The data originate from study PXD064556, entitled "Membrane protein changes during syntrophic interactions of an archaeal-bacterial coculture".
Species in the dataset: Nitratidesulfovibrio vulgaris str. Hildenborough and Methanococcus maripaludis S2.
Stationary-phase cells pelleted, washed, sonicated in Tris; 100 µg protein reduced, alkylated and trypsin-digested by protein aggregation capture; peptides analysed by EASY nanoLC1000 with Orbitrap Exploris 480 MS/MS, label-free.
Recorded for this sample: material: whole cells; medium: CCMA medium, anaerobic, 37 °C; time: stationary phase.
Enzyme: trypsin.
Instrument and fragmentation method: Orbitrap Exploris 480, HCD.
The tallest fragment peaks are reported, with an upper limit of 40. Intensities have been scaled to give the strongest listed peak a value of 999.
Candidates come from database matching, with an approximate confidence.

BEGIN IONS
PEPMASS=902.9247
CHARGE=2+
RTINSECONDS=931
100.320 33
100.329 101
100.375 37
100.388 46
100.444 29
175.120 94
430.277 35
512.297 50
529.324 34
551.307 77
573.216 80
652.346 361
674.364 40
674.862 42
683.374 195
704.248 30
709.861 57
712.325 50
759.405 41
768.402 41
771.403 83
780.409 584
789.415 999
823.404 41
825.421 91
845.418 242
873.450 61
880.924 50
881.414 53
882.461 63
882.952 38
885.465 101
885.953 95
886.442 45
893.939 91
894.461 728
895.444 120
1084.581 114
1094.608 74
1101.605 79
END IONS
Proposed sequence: DAAEDAMPSSTTVPTRR
Estimated confidence: high, 90%
Next best: none in contention
Modifications: none
Elemental formula: C72H121N23O29S
Theoretical neutral mass: 1803.8421 Da
Precursor error: -4.0 ppm
Matched intensity: 23%
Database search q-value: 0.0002
What each peak is:
175.120	y1
512.297	y4-NH3
529.324	y4
551.307	y10++
573.216	b6
652.346	y12++
709.861	y13++
845.418	y16++
1084.581	y10-NH3
1101.605	y10